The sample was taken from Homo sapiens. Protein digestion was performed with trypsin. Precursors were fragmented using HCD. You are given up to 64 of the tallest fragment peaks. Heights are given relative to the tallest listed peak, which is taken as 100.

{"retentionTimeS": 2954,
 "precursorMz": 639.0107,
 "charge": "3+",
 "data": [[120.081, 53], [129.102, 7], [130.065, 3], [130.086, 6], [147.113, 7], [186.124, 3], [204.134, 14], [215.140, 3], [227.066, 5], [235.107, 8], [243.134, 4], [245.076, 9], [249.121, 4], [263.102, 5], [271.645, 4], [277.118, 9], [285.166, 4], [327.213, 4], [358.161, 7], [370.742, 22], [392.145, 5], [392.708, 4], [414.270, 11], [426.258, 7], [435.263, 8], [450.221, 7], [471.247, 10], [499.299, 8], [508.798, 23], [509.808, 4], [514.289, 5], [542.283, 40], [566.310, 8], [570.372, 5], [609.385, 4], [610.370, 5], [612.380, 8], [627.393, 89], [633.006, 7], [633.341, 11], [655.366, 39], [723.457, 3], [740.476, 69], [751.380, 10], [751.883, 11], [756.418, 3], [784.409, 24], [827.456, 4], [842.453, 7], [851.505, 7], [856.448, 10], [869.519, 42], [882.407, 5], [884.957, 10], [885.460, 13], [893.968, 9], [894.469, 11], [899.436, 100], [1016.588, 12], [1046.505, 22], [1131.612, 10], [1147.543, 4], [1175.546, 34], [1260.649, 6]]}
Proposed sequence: RQWALEDFEIGRPLGK, probability 99%
Modifications: none
Chemical formula: C87H135N25O24
Bond coverage: 13 of 15
Source protein: Aurora kinase A (AURKA, O14965)
Residues: 126-141
Species: Homo sapiens
Order taken from the database: R1-Q2, P13-L14
Fragment annotation:
mz,ion
120.081,immonium F
129.102,y1-H2O
130.086,y1-NH3
147.113,y1
186.124,y2-H2O
204.134,y2
215.140,int LE-CO
227.066,int ED-H2O
235.107,int DF-CO
243.134,int LE
245.076,int ED
249.121,int FE-CO
263.102,int DF
271.645,b4++
277.118,int FE
285.166,b2
327.213,int IGR
358.161,int LED
370.742,y7++
392.145,int EDF
392.708,b6++
414.270,y4
426.258,y8-H2O++
435.263,y8++
450.221,b7++
471.247,b3
508.798,y9++
514.289,a4
542.283,b4
566.310,y10++
570.372,y5
610.370,y6-NH3
627.393,y6
633.006,prec-H2O+++
633.341,prec-NH3+++
655.366,b5
723.457,y7-NH3
740.476,y7
751.380,b12++
751.883,b12++ isotope
756.418,a6
784.409,b6
851.505,y8-H2O
856.448,b14++
869.519,y8
882.407,b7-NH3
884.957,b15++
885.460,b15++ isotope
899.436,b7
1016.588,y9
1046.505,b8
1131.612,y10
1175.546,b9
1260.649,y11